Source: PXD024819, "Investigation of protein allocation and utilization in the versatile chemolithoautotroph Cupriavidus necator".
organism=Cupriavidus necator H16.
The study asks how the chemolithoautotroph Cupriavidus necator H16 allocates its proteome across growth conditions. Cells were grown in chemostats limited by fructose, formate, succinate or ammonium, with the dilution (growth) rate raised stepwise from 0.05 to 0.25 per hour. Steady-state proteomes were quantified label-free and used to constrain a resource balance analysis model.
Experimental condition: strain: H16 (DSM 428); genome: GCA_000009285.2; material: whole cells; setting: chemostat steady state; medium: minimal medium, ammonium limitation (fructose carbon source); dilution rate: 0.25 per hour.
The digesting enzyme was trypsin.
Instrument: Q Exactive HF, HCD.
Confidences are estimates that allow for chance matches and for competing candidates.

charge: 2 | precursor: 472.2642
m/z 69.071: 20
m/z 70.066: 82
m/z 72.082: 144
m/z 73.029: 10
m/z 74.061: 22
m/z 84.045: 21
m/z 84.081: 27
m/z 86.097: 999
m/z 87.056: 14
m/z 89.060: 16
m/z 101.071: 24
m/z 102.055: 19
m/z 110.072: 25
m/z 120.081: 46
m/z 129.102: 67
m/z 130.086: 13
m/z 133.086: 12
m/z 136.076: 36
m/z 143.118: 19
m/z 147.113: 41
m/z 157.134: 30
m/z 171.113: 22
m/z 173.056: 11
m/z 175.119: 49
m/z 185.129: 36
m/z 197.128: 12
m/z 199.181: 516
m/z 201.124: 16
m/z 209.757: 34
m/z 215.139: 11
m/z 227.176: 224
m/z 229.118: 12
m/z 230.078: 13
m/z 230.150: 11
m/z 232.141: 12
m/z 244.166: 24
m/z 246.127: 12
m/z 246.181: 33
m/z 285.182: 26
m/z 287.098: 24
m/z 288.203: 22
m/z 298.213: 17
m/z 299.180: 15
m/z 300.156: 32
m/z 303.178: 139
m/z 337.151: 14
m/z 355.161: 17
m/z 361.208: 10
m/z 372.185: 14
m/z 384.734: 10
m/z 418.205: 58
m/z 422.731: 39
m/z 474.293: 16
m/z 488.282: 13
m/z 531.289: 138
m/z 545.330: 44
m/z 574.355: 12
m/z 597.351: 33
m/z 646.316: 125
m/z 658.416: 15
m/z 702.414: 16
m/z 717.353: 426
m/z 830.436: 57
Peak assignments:
- 86.097: immonium L/I
- 157.134: internal-LA-CO
- 175.119: y1
- 185.129: internal-LA
- 199.181: a2
- 201.124: internal-DL-CO
- 227.176: b2
- 229.118: internal-DL
- 232.141: y2
- 298.213: b3
- 300.156: internal-LAD
- 303.178: y3
- 418.205: y4
- 531.289: y5
- 646.316: y6
- 717.353: y7
- 830.436: y8
Possible sequences: {"ILADLDAGR": "99%"}
PTMs: none
Elemental formula: C40H70N12O14
Mass error: +0.4 ppm
Cleavages seen: 8 of 8
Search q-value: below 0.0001
Taxon: Cupriavidus necator
Measured neutral mass: 942.514 Da
Residues the ladder does not order: none